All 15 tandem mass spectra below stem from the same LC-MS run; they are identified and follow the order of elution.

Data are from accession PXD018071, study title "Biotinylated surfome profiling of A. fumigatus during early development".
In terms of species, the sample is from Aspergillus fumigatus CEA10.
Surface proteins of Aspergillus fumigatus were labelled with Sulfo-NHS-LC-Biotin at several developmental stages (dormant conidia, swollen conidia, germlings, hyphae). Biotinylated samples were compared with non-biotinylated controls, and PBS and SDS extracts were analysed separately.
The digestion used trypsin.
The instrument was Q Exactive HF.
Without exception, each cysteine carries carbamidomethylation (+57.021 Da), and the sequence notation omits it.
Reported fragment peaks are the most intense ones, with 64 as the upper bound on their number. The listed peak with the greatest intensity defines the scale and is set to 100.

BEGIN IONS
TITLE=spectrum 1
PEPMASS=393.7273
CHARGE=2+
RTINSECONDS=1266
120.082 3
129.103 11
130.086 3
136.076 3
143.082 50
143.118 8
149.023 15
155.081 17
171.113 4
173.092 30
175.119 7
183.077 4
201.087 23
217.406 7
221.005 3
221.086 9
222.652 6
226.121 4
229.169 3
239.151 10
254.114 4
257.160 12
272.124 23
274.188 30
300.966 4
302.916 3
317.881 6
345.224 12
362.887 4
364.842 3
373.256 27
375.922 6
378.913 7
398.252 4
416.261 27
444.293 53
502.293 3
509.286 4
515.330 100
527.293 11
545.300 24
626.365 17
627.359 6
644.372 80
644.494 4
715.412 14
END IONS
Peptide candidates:
1. AAEAAVRV: almost certain, 99%
Mass error: +0.6 ppm
Matched intensity: 69%
Neutral mass: 785.440 Da
Order not shown by the fragments: R7-V8
Explained peaks: 274.188 y2+, 373.256 y3+, 444.293 y4+, 222.652 y4++, 515.330 y5+, 644.372 y6+, 715.412 y7+, 143.082 b2+, 272.124 b3+, 257.160 y2-NH3+, 626.365 y6-H2O+, 254.114 b3-H2O+, 143.118 int(AV-CO), 171.113 int(AV), 173.092 int(AE-CO), 183.077 int(AE-H2O), 201.087 int(AE), 398.252 int(AAVR)

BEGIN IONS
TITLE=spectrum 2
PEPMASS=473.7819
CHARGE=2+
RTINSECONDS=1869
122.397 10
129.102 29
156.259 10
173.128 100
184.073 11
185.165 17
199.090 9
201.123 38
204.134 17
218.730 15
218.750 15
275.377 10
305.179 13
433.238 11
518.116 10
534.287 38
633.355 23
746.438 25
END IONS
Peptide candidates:
1. SILVTGATGK: almost certain, 99%
Mass error: -0.3 ppm
Matched intensity: 73%
Neutral mass: 945.549 Da
Order not shown by the fragments: S1-I2, G6-A7, G9-K10
Explained peaks: 204.134 y2+, 305.179 y3+, 433.238 y5+, 534.287 y6+, 633.355 y7+, 746.438 y8+, 201.123 b2+, 129.102 y1-H2O+, 173.128 a2+

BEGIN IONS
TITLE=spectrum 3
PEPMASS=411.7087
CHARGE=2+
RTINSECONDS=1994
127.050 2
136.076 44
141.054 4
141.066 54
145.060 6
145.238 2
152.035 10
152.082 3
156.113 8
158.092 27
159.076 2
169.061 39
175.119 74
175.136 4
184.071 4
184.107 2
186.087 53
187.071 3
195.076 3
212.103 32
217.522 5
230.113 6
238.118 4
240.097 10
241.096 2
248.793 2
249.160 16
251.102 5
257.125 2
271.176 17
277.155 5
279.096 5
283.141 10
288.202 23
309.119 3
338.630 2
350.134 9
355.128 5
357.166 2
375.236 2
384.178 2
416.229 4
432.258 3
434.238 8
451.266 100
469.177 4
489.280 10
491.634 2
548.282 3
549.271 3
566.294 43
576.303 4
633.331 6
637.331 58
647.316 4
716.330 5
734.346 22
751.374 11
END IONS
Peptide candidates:
1. ANADYIR: almost certain, 99%
Mass error: -0.4 ppm
Matched intensity: 73%
Neutral mass: 821.403 Da
Order not shown by the fragments: none
Explained peaks: 175.119 y1+, 288.202 y2+, 451.266 y3+, 566.294 y4+, 637.331 y5+, 751.374 y6+, 186.087 b2+, 257.125 b3+, 271.176 y2-NH3+, 434.238 y3-NH3+, 548.282 y4-H2O+, 549.271 y4-NH3+, 734.346 y6-NH3+, 169.061 b2-NH3+, 240.097 b3-NH3+, 355.128 b4-NH3+, 158.092 a2+, 159.076 int(AD-CO), 187.071 int(AD), 249.160 int(YI-CO), 251.102 int(DY-CO), 277.155 int(YI), 279.096 int(DY), 350.134 int(ADY), 136.076 Imm-Y

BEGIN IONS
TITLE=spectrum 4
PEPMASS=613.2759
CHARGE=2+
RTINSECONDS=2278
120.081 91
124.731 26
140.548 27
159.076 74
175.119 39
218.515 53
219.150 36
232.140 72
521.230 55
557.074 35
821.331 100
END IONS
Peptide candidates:
1. SAVFGQDSSDGR: highly likely, 90%
Mass error: +0.1 ppm
Matched intensity: 71%
Neutral mass: 1224.537 Da
Order not shown by the fragments: S1-A2, V3-F4, G5-D7, S8-D10
Explained peaks: 175.119 y1+, 232.140 y2+, 521.230 y5+, 821.331 y8+, 159.076 b2+, 120.081 Imm-F

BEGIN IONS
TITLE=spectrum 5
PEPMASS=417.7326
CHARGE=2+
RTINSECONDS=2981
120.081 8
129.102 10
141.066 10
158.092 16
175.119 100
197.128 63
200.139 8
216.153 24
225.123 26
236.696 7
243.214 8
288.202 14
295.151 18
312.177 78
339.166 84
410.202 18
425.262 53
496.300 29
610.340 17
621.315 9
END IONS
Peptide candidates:
1. (pyro)-QLNAIHR: almost certain, 99%
Mass error: -0.2 ppm
Matched intensity: 84%
Neutral mass: 833.451 Da
Order not shown by the fragments: Q1-L2
Explained peaks: 175.119 y1+, 312.177 y2+, 425.262 y3+, 496.300 y4+, 610.340 y5+, 225.123 b2+, 339.166 b3+, 410.202 b4+, 158.092 y1-NH3+, 295.151 y2-NH3+, 197.128 a2+

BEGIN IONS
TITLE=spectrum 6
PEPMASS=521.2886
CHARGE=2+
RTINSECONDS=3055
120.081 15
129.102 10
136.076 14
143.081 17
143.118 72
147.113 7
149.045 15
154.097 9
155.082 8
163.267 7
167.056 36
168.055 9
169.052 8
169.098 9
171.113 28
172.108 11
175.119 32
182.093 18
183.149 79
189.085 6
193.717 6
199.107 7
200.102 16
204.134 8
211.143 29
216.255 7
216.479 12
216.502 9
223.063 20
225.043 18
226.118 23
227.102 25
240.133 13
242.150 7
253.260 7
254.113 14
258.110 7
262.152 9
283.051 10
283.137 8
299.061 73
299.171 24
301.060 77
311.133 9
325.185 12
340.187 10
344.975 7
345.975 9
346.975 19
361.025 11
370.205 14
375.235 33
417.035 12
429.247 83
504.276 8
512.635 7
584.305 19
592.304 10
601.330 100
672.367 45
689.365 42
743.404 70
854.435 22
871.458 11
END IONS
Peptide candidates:
1. GLQAAPELSR: almost certain, 99%
Mass error: +1.1 ppm
Matched intensity: 37%
Neutral mass: 1040.563 Da
Order not shown by the fragments: G1-L2
Explained peaks: 175.119 y1+, 262.152 y2+, 375.235 y3+, 504.276 y4+, 601.330 y5+, 672.367 y6+, 743.404 y7+, 871.458 y8+, 171.113 b2+, 299.171 b3+, 370.205 b4+, 584.305 y5-NH3+, 854.435 y8-NH3+, 143.118 a2+, 240.133 int(AAP), 340.187 int(PEL)

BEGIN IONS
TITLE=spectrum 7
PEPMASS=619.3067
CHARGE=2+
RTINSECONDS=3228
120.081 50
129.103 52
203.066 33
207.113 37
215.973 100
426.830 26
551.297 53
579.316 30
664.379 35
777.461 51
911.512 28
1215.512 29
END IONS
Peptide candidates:
1. SDEELLTFQR: highly likely, 90%
Mass error: +0.2 ppm
Matched intensity: 42%
Neutral mass: 1236.599 Da
Order not shown by the fragments: S1-D2, T7-R10
Explained peaks: 551.297 y4+, 664.379 y5+, 777.461 y6+, 203.066 b2+, 120.081 Imm-F

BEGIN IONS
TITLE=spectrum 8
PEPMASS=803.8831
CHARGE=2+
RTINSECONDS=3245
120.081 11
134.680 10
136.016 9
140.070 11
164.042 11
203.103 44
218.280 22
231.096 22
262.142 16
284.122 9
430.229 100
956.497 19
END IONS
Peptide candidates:
1. TESDAFGEIQVPADK: highly likely, 90%
Mass error: -0.4 ppm
Matched intensity: 78%
Neutral mass: 1605.752 Da
Order not shown by the fragments: T1-E2, S3-F6, G7-V11, P12-A13, D14-K15
Explained peaks: 262.142 y2+, 430.229 y4+, 956.497 y9+, 231.096 b2+, 203.103 a2+, 284.122 int(PAD), 120.081 Imm-F

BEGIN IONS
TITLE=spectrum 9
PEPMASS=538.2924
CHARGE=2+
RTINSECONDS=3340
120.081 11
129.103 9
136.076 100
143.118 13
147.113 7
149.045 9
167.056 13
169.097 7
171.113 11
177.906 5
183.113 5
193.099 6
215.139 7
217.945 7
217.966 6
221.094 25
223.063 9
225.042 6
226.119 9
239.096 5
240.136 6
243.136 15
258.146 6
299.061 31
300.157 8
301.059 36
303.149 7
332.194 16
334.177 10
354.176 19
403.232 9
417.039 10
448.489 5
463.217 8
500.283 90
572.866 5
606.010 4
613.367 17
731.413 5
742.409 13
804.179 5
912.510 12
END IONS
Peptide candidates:
1. YGIEIPAGQK: almost certain, 99%
Mass error: -0.7 ppm
Matched intensity: 69%
Neutral mass: 1074.570 Da
Order not shown by the fragments: G8-Q9
Explained peaks: 147.113 y1+, 332.194 y3+, 403.232 y4+, 500.283 y5+, 613.367 y6+, 742.409 y7+, 912.510 y9+, 221.094 b2+, 334.177 b3+, 463.217 b4+, 129.103 y1-H2O+, 258.146 y2-NH3+, 193.099 a2+, 143.118 int(GI-CO), 169.097 int(PA), 171.113 int(GI), 215.139 int(IE-CO), 226.119 int(PAG), 243.136 int(IE), 300.157 int(GIE), 354.176 int(PAGQ), 136.076 Imm-Y

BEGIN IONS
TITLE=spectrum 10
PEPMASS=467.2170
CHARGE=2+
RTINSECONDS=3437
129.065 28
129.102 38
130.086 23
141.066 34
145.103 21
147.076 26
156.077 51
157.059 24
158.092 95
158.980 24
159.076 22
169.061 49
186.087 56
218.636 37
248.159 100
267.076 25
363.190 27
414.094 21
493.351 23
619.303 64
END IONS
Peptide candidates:
1. NAEANADTK: almost certain, 98%
Mass error: -0.5 ppm
Matched intensity: 57%
Neutral mass: 932.419 Da
Order not shown by the fragments: N1-A2, A4-A6, T8-K9
Explained peaks: 248.159 y2+, 363.190 y3+, 619.303 y6+, 186.087 b2+, 129.102 y1-H2O+, 130.086 y1-NH3+, 169.061 b2-NH3+, 158.092 a2+

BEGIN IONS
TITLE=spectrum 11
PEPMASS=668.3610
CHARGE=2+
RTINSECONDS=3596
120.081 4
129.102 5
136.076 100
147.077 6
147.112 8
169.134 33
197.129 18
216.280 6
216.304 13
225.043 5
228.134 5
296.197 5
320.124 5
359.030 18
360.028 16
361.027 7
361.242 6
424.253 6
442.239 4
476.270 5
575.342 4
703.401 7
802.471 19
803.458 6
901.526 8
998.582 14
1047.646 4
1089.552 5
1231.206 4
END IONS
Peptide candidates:
1. SSYPVVQVDTLK: almost certain, 99%
Mass error: -0.5 ppm
Matched intensity: 73%
Neutral mass: 1334.707 Da
Order not shown by the fragments: S1-Y3, T10-L11
Explained peaks: 147.112 y1+, 361.242 y3+, 476.270 y4+, 575.342 y5+, 703.401 y6+, 802.471 y7+, 901.526 y8+, 998.582 y9+, 129.102 y1-H2O+, 320.124 b3-H2O+, 147.077 a2+, 169.134 int(PV-CO), 197.129 int(PV), 228.134 int(VQ), 296.197 int(PVV), 424.253 int(PVVQ), 136.076 Imm-Y

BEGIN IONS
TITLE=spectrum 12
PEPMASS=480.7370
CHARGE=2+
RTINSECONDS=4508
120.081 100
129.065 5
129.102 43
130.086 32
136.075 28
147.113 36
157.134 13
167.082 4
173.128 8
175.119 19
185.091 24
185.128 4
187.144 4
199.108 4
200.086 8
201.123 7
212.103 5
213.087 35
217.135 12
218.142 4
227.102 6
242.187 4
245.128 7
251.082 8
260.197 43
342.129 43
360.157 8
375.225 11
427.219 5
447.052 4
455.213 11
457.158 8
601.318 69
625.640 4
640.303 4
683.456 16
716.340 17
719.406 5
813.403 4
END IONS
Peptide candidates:
1. FPDPEDLK: almost certain, 99%
Mass error: -0.6 ppm
Matched intensity: 77%
Neutral mass: 959.459 Da
Order not shown by the fragments: P4-E5
Explained peaks: 147.113 y1+, 260.197 y2+, 375.225 y3+, 601.318 y5+, 716.340 y6+, 813.403 y7+, 245.128 b2+, 360.157 b3+, 129.102 y1-H2O+, 130.086 y1-NH3+, 242.187 y2-H2O+, 217.135 a2+, 185.091 int(PD-CO), 199.108 int(PE-CO), 213.087 int(PD), 227.102 int(PE), 342.129 int(DPE), 455.213 int(PEDL), 457.158 int(DPED), 120.081 Imm-F

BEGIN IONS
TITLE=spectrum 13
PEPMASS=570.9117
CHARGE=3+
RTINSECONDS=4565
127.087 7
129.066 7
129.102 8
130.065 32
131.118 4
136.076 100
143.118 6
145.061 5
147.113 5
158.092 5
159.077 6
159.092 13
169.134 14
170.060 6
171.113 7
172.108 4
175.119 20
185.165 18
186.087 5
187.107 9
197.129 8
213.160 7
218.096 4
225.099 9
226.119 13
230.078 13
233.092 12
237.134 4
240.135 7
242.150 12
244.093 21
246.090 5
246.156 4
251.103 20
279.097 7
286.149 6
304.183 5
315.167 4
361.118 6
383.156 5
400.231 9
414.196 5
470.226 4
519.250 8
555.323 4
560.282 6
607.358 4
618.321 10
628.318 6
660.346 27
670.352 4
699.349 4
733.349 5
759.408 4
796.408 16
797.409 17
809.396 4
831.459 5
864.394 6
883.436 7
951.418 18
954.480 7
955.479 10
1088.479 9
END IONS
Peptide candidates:
1. YDNMVHSMDVTDQR: almost certain, 99%
Mass error: -0.3 ppm
Matched intensity: 34%
Neutral mass: 1709.713 Da
Order not shown by the fragments: Y1-D2, N3-V5, T11-Q13
Explained peaks: 175.119 y1+, 519.250 y4+, 618.321 y5+, 733.349 y6+, 864.394 y7+, 951.418 y8+, 1088.479 y9+, 279.097 b2+, 158.092 y1-NH3+, 286.149 y2-NH3+, 251.103 a2+, 361.118 int(DNM), 136.076 Imm-Y

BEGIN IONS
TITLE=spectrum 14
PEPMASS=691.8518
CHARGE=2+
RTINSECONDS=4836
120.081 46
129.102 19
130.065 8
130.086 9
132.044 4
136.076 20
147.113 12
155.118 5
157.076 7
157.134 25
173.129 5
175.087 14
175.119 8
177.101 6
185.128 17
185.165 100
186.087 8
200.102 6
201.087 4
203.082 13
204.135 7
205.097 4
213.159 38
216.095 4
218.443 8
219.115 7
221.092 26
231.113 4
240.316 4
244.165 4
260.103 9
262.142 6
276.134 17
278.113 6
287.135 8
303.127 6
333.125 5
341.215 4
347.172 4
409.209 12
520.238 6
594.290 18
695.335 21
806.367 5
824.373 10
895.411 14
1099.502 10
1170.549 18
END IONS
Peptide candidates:
1. VIAGFAETGQFDK: almost certain, 99%
Mass error: +0.9 ppm
Matched intensity: 72%
Neutral mass: 1381.689 Da
Order not shown by the fragments: V1-I2, G9-Q10
Explained peaks: 147.113 y1+, 262.142 y2+, 409.209 y3+, 594.290 y5+, 695.335 y6+, 824.373 y7+, 895.411 y8+, 1099.502 y10+, 1170.549 y11+, 213.159 b2+, 341.215 b4+, 129.102 y1-H2O+, 130.086 y1-NH3+, 520.238 y4-NH3+, 806.367 y7-H2O+, 185.165 a2+, 157.134 int(IA-CO), 177.101 int(GF-CO), 185.128 int(IA), 186.087 int(GQ), 201.087 int(AE), 205.097 int(GF), 219.115 int(FA), 276.134 int(QF), 287.135 int(TGQ), 347.172 int(AGFA), 120.081 Imm-F

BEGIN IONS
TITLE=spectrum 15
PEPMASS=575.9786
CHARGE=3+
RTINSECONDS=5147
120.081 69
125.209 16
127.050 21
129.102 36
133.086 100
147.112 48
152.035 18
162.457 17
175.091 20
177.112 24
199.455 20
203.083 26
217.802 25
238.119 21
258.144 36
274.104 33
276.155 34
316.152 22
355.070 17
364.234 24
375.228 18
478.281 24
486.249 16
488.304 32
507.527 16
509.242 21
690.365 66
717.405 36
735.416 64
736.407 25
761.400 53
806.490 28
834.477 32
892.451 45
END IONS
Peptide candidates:
1. LIHGGLSGVMASDLVEK: almost certain, 99%
Mass error: +0.5 ppm
Matched intensity: 61%
Neutral mass: 1724.914 Da
Order not shown by the fragments: L1-H3, L6-G8, S12-D13
Explained peaks: 147.112 y1+, 276.155 y2+, 375.228 y3+, 488.304 y4+, 690.365 y6+, 761.400 y7+, 892.451 y8+, 364.234 b3+, 478.281 b5+, 735.416 b8+, 834.477 b9+, 129.102 y1-H2O+, 258.144 y2-H2O+, 717.405 b8-H2O+, 806.490 a9+, 175.091 int(MA-CO), 203.083 int(MA), 274.104 int(ASD), 316.152 int(SDL)